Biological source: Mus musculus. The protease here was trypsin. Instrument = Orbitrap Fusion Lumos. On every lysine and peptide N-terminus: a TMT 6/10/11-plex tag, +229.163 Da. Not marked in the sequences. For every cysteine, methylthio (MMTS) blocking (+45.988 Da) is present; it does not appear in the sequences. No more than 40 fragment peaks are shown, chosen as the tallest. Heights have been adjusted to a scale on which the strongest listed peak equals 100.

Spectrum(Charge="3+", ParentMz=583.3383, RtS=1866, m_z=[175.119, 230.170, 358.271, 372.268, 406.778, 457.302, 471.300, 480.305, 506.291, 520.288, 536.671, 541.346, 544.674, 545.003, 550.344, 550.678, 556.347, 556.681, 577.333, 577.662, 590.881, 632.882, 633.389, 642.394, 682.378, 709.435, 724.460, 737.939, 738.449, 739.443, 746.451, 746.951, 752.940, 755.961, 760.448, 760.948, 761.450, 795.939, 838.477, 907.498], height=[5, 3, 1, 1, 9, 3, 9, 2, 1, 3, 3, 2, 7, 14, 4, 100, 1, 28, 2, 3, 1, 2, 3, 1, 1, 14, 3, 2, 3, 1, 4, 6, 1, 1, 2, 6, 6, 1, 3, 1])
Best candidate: RKS[Phospho]EPAVGPLR
Chance of being right: 99%
Other contenders: nothing close
Mods: phosphorylation on S3 | Formula: C68[13C]8H133N20[15N]2O22P | Theoretical neutral mass: 1746.9911 Da | Error: +1.1 ppm | Intensity explained: 61% | Protein: Sorbin and SH3 domain-containing protein 2 (Sorbs2, Q3UTJ2) | Position in protein: 337-347 | Organism: Mus musculus | Stretches of unproven order: R1-K2, P5-A6, V7-G8, P9-L10
Fragment ions: 550.678 (precursor-H3PO4+++), 709.435 (y(7)), 471.300 (b(4)-H3PO4++), 406.778 (b(3)-H3PO4++), 175.119 (y(1)), 520.288 (b(4)++), 633.389 (b(8)-H3PO4++), 577.662 (precursor-NH3+++), 230.170 (whole tag), 838.477 (y(8)), 541.346 (y(5)), 577.333 (precursor-H2O+++), 632.882 (y(10)-H3PO4++), 907.498 (y(9)-H3PO4), 682.378 (b(8)++), 372.268 (b(2)++)